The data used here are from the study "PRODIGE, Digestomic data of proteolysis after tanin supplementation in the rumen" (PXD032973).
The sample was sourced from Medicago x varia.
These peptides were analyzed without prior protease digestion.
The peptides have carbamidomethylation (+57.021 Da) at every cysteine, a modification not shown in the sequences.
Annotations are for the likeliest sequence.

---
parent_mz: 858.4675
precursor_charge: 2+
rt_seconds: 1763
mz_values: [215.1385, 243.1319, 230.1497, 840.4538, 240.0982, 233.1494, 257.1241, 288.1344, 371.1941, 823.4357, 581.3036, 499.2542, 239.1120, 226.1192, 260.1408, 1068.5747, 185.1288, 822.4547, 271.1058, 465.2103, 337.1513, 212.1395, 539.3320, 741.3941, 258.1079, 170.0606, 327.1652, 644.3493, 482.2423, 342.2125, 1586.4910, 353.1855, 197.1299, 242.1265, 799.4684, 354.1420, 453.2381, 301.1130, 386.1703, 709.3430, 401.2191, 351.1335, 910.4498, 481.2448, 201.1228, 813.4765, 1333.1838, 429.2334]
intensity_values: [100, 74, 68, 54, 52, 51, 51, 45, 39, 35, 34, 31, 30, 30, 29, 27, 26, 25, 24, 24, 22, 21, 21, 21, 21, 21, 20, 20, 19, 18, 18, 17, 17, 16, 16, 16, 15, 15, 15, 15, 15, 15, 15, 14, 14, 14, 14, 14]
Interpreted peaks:
| m/z | ion |
|---|---|
| 233.1494 | y2 +TL |
| 243.1319 | b2 +LE |
| 371.1941 | b3 +Q |
| 499.2542 | b4 +Q |
| 741.3941 | b6 +NK |
| 840.4538 | b7 +V |
| 1068.5747 | b9 +LD |
| 401.2191 | y3-H2O |
| 353.1855 | b3-H2O |
| 481.2448 | b4-H2O |
| 822.4547 | b7-H2O |
| 823.4357 | b7-NH3 |
| 215.1385 | a2 |
| 342.2125 | internal NKV |
| 386.1703 | internal EQQ |
| 429.2334 | internal VLDT |
Best match: LEQQNKVLDTKWTL
Estimated probability: 99%
Theoretical neutral mass: 1714.9254 Da
Precursor error: -2.9 ppm
Cleavages seen: 7 of 13
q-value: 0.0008
Measured neutral mass: 1714.920 Da